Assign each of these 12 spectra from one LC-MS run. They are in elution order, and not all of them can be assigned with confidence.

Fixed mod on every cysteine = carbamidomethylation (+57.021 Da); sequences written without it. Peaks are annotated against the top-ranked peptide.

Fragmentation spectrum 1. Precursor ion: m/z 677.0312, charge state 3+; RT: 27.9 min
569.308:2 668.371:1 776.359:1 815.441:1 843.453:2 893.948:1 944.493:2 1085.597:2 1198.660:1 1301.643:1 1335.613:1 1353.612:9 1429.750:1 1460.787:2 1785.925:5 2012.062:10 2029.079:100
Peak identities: {"843.453": "y(7)", "1085.597": "y(9) +NK", "1460.787": "y(12) +VFE", "569.308": "b(5)", "668.371": "b(6) +V", "815.441": "b(7) +F", "944.493": "b(8) +E", "1301.643": "b(11) +NKN(+0.98)", "1429.750": "b(12) +K", "1785.925": "b(15) +IEN", "2029.079": "precursor"}
Proposed peptides: {"RPTVN(+0.98)VFENKN(+0.98)KIENPK": "75%"}

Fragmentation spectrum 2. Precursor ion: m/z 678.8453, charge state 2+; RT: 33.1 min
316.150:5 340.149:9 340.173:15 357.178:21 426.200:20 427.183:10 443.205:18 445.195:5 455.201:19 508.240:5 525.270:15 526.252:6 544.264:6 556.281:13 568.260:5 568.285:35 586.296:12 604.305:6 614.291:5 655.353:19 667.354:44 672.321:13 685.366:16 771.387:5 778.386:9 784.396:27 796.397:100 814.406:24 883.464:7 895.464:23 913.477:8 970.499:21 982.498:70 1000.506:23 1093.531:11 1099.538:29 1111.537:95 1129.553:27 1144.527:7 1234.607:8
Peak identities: {"586.296": "y(6)", "685.366": "y(7) +V", "814.406": "y(8) +E", "913.477": "y(9) +V", "1000.506": "y(10) +S", "1129.553": "y(11) +E", "357.178": "b(3) +NIE", "672.321": "b(6) +SVE", "771.387": "b(7) +V", "340.173": "y(4)-18", "455.201": "y(5)-18", "568.285": "y(6)-18", "667.354": "y(7)-18", "796.397": "y(8)-18", "895.464": "y(9)-18", "982.498": "y(10)-18", "1111.537": "y(11)-18", "340.149": "b(3)-17", "426.200": "b(4)-18", "427.183": "b(4)-17", "525.270": "b(5)-18", "526.252": "b(5)-17", "316.150": "int(ESV)", "445.195": "int(ESVE)"}
Proposed peptides: {"NIESVEVIDGS(-18.01)GR": "55%", "NIESVEVID(-18.01)GSGR": "30%"}
Protein match: T9SS C-terminal target domain-containing protein (D1632_04965, A0A3M7LFJ5); Organism: Chryseobacterium nematophagum

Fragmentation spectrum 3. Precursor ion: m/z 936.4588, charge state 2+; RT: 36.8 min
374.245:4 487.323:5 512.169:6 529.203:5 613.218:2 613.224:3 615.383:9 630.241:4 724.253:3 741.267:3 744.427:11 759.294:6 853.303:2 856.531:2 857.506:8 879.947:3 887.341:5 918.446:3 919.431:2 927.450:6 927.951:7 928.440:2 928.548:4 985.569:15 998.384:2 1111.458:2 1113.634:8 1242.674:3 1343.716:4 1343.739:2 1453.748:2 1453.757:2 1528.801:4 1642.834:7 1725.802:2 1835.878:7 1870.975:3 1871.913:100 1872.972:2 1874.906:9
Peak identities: {"374.245": "y(3) +NIK", "487.323": "y(4) +L", "615.383": "y(5) +Q", "744.427": "y(6) +Q(+0.98)", "857.506": "y(7) +L", "928.548": "y(8) +A", "985.569": "y(9) +G", "1113.634": "y(10) +Q", "1242.674": "y(11) +E", "1343.716": "y(12) +T", "1528.801": "y(14) +GQ", "1642.834": "y(15) +N", "529.203": "b(5)", "630.241": "b(6) +T", "759.294": "b(7) +E", "887.341": "b(8) +Q", "1725.802": "b(16)", "1453.757": "y(13)-18", "512.169": "b(5)-17", "613.218": "b(6)-17", "741.267": "b(7)-18", "998.384": "b(10)-17", "1111.458": "b(11)-17", "927.450": "precursor-18^2+", "927.951": "precursor-17^2+", "1871.913": "precursor"}
Proposed peptides: {"NDNGQTEQGALQ(+0.98)QLNIK": "95%"}
Molecular formula: C76H126N24O31; Calculated monoisotopic mass: 1870.9021 Da; Precursor mass error: +0.5 ppm; Bonds covered: 13 of 16

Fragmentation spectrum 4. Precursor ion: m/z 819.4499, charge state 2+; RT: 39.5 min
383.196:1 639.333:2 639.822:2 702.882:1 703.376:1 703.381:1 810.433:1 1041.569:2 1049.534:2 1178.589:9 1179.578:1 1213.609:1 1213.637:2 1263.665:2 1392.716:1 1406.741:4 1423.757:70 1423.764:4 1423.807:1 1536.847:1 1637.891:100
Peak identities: {"1041.569": "y(9)", "1213.609": "y(11) +GD", "1423.757": "y(13) +PI", "1536.847": "y(14) +I", "1263.665": "b(12)", "1392.716": "b(13) +E", "1406.741": "y(13)-17", "703.376": "y(13)-18^2+", "810.433": "precursor-18^2+", "1637.891": "precursor", "383.196": "int(PIGD)"}
Proposed peptides: {"TIPIGDEGRNPIEVK": "90%"}
Molecular formula: C71H120N20O24; Calculated monoisotopic mass: 1636.8784 Da; Precursor mass error: +4.2 ppm; Bonds covered: 6 of 14

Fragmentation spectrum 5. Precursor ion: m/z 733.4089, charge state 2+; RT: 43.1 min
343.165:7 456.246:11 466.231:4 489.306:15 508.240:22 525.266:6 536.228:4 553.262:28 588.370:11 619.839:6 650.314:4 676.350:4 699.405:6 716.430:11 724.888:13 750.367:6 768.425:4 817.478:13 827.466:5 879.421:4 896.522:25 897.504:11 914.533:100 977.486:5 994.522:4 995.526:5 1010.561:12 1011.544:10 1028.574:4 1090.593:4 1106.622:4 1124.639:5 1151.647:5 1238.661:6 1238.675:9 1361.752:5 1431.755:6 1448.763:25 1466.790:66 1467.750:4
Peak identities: none made
Proposed peptides: no peptide assigned

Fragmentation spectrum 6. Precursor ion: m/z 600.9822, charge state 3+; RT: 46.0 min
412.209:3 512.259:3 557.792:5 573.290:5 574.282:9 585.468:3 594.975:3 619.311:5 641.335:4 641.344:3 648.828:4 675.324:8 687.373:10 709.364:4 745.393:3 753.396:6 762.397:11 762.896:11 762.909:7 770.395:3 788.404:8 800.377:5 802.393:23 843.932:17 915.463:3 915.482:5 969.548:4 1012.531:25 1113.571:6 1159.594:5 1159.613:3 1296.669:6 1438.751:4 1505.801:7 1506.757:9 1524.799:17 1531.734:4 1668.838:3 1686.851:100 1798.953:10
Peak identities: none made
Proposed peptides: none found

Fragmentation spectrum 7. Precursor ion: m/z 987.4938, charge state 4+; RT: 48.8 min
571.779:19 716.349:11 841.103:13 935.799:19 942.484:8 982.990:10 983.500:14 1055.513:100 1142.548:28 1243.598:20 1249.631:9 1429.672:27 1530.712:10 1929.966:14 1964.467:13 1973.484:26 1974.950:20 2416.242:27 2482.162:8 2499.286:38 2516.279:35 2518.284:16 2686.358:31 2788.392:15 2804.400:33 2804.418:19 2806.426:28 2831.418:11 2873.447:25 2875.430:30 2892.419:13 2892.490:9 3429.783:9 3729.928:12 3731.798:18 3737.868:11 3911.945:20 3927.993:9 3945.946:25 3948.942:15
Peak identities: {"1055.513": "y(9)", "1142.548": "y(10) +S", "571.779": "y(10)^2+", "1243.598": "y(11) +T", "1429.672": "y(12) +W", "1530.712": "y(13) +T", "942.484": "b(8)", "2416.242": "b(24)", "2804.418": "b(27) +TWT", "2499.286": "b(25)-18", "2686.358": "b(26)-17", "2873.447": "b(28)-18", "982.990": "precursor-17^4+", "1973.484": "precursor^2+", "3945.946": "precursor"}
Proposed peptides: {"LRPCNTTVPGAPTVSGITHNAASITWTSPGDTTYFVR as its M+1 isotope": "35%", "LRPCNTTVPGAPTVSGITHN(+0.98)AASITWTSPGDTTYFVR": "20%"}

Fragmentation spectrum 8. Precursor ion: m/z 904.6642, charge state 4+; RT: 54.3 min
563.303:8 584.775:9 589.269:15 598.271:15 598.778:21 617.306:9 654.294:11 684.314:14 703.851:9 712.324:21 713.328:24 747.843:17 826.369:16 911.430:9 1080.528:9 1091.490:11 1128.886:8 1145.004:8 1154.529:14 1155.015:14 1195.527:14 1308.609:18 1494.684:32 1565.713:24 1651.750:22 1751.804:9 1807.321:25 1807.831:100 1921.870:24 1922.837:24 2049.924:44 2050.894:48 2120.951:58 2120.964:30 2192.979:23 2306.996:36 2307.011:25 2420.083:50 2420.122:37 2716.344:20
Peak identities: {"1651.750": "y(15)", "826.369": "y(15)^2+", "1807.831": "y(17) +GV", "1922.837": "y(18) +N(+0.98)", "2050.894": "y(19) +Q", "684.314": "y(19)^3+", "2192.979": "y(21) +AA", "1154.529": "y(22)^2+ +D", "1091.490": "y(30)^3+", "1195.527": "b(10)", "598.271": "b(10)^2+", "1308.609": "b(11) +I", "712.324": "b(12)^2+ +D", "1494.684": "b(13) +A", "747.843": "b(13)^2+", "1565.713": "b(14) +A", "589.269": "b(10)-18^2+", "598.778": "b(10)^2+ M+1"}
Proposed peptides: {"DDLSKFECTVIDAAQN(+0.98)GVMDSSSRPNADDSTLR": "45%", "DDLSKFECTVIDAAQNGVMDSSSRPNADDSTLR as its M+1 isotope": "35%", "DDLSKFECTVIDAAQ(+0.98)NGVMDSSSRPNADDSTLR": "10%"}

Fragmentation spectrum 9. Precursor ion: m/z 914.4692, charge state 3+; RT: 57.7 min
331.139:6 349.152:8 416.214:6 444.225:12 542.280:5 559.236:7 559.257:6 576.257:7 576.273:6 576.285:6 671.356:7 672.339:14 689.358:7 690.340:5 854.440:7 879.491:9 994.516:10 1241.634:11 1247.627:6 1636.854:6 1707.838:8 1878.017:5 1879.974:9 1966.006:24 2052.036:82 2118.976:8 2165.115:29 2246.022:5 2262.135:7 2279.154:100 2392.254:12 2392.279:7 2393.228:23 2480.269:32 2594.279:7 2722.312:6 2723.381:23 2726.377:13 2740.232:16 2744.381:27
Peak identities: {"879.491": "y(8)", "994.516": "y(9) +D", "854.440": "y(16)^2+", "2052.036": "y(20)", "2165.115": "y(21) +I", "2279.154": "y(22) +N", "2392.254": "y(23) +I", "349.152": "b(3) +FNS", "576.273": "b(5) +IN", "689.358": "b(6) +I", "2594.279": "b(25)", "2262.135": "y(22)-17", "331.139": "b(3)-18", "444.225": "b(4)-18", "559.257": "b(5)-17", "671.356": "b(6)-18", "672.339": "b(6)-17"}
Proposed peptides: {"FNSINISSGIAAANWSIDTGALKFDK as its M+1 isotope": "85%"}
Molecular formula: C123H190N32O39; Calculated monoisotopic mass: 2739.3868 Da; Bonds covered: 8 of 25; Protein match: T9SS C-terminal target domain-containing protein (D1632_04965, A0A3M7LFJ5); Organism: Chryseobacterium nematophagum

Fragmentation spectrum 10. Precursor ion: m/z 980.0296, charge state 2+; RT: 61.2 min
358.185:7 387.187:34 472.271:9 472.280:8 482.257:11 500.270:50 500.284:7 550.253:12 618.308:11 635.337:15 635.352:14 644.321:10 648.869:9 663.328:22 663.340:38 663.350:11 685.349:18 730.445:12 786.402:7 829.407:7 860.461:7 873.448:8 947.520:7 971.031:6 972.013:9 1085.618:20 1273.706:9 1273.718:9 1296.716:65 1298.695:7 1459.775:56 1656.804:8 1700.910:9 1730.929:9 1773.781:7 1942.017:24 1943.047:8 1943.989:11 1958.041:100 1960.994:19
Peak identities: {"730.445": "y(8)", "1273.718": "y(13)", "1730.929": "y(17)", "685.349": "b(6)", "500.284": "y(6)-18", "971.031": "precursor-17^2+"}
Proposed peptides: {"NIIQDTPDFAIVLGSGLGK as its M+1 isotope": "55%"}

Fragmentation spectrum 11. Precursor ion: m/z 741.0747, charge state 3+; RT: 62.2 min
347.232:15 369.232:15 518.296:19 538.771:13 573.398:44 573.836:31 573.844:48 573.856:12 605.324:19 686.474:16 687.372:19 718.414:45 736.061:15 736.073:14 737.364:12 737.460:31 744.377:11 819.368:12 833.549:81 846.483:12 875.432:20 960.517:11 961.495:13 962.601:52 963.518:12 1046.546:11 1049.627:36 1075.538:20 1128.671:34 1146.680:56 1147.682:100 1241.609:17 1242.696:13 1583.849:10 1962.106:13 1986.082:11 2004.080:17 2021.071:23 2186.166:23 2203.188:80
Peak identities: {"347.232": "y(3) +SIK", "573.398": "y(5) +LL", "686.474": "y(6) +I", "833.549": "y(7) +F", "962.601": "y(8) +E", "1049.627": "y(9) +S", "1146.680": "y(10) +P", "573.844": "y(10)^2+", "2021.071": "y(17)", "605.324": "b(5)", "718.414": "b(6) +L", "846.483": "b(7) +Q", "960.517": "b(8) +N", "1075.538": "b(9) +N(+0.98)", "1128.671": "y(10)-18", "2004.080": "y(17)-17", "1241.609": "b(11)-18", "518.296": "int(IKEF)", "687.372": "int(PSEFIL)"}
Proposed peptides: {"SIKEFLQNN(+0.98)PSEFILLSIK": "65%", "SIKEFLQN(+0.98)NPSEFILLSIK": "30%"}

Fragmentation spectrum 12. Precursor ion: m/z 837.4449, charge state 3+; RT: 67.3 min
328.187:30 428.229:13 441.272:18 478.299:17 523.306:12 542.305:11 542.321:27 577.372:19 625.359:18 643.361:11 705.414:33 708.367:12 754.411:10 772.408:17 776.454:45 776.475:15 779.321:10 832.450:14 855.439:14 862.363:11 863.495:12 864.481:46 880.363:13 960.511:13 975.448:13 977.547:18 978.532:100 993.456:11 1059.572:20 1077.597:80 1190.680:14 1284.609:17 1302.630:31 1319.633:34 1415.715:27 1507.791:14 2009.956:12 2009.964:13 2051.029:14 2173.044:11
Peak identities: {"478.299": "y(4)", "577.372": "y(5) +V", "776.475": "y(7) +AQ", "863.495": "y(8) +S", "978.532": "y(9) +N(+0.98)", "1077.597": "y(10) +V", "1190.680": "y(11) +L", "328.187": "b(3) +VDI", "441.272": "b(4) +L", "542.321": "b(5) +T", "643.361": "b(6) +T", "772.408": "b(7) +E", "960.511": "y(9)-18", "1059.572": "y(10)-18", "625.359": "b(6)-18", "754.411": "b(7)-18", "855.439": "b(8)-18", "1302.630": "b(12)-18", "1415.715": "b(13)-18"}
Proposed peptides: {"VDILTTETMTNTLVN(+0.98)SAQVFAIK": "85%", "VDILTTETMTNTLVNSAQ(+0.98)VFAIK": "10%"}
Molecular formula: C110H184N26O38S; Calculated monoisotopic mass: 2509.2986 Da; Precursor mass error: +5.7 ppm; Bonds covered: 12 of 22

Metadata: Organism of origin: Chryseobacterium nematophagum. Recorded for this sample: material: culture supernatant (secreted proteins); genotype: wild type; time: overnight culture; extract: TCA precipitation. Proteolysis: trypsin. Analysis was carried out on timsTOF HT.